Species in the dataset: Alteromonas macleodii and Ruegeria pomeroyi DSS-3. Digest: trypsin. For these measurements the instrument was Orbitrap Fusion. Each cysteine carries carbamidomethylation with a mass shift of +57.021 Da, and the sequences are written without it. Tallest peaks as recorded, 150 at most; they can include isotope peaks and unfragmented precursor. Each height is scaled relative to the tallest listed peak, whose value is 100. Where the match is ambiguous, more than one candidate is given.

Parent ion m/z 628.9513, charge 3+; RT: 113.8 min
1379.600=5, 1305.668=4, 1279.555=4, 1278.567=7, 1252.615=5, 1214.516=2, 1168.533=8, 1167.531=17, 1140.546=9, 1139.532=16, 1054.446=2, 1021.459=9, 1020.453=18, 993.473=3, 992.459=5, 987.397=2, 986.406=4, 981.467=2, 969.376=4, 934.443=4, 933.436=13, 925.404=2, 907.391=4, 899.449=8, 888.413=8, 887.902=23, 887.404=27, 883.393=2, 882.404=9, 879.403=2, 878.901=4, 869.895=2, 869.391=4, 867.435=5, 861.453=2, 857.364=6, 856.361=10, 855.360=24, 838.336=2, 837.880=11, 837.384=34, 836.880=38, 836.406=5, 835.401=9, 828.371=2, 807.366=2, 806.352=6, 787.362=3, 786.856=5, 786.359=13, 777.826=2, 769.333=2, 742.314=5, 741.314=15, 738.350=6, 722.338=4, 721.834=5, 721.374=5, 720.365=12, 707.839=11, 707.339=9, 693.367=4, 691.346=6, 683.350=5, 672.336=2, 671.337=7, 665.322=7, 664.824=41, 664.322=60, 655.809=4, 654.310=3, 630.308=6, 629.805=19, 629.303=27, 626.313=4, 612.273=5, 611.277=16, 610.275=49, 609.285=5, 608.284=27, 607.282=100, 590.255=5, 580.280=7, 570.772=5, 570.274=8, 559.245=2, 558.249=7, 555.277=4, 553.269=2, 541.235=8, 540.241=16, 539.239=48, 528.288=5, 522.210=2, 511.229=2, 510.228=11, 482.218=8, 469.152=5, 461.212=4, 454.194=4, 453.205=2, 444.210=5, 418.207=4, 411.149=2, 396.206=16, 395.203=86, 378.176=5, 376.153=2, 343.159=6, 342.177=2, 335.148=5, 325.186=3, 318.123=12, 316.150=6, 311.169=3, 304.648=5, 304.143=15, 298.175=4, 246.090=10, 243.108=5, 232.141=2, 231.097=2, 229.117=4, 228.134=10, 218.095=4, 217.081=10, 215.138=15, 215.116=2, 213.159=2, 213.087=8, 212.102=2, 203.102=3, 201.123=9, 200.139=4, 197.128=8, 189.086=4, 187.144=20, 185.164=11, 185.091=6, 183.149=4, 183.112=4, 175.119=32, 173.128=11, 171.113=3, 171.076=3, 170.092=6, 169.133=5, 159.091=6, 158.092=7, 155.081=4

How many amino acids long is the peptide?
A total of 16 residues.

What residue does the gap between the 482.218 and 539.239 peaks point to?
Gap of 57.021 observed, consistent with residue mass 57.021 for glycine (G).

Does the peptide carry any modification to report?
No modification to report.

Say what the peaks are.
y1 175.119, y2 335.148, y3 482.218, y4 539.239, y5 610.275, y6 741.314, y7 855.360, y8 986.406, y10 1214.516, b2 217.081, b3 316.150, b4 444.210, b5 558.249, b6 671.337, b7 786.359, b8 899.449, y1-NH3 158.092, y2-NH3 318.123, y4-NH3 522.210, y7-NH3 838.336, y8-NH3 969.376, y15-H2O++ 883.393, b6-NH3 654.310, b7-NH3 769.333, a2 189.086, int. VQN 342.177, int. DVQ 343.159, y4 isotope 540.241, y5 isotope 611.277, b6 isotope 672.336, y6 isotope 742.314, b7 isotope 787.362, y7 isotope 856.361, y7 2nd isotope 857.364

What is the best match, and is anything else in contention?
TDVQNIDLMNMAGFCR (prob. 99%)

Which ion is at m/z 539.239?
The ion at m/z 539.239 is y4, corresponding to the last 4 residues (GFCR), charge 1+.

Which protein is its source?
SMc04008-like domain-containing protein (SPO3602, Q5LMG1, Ruegeria pomeroyi), residues 26 to 41.

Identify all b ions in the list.
b2, b3, b4, b5, b6, b7 and b8.

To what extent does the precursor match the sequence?
A theoretical m/z of 628.9516 puts the error at -0.4 ppm.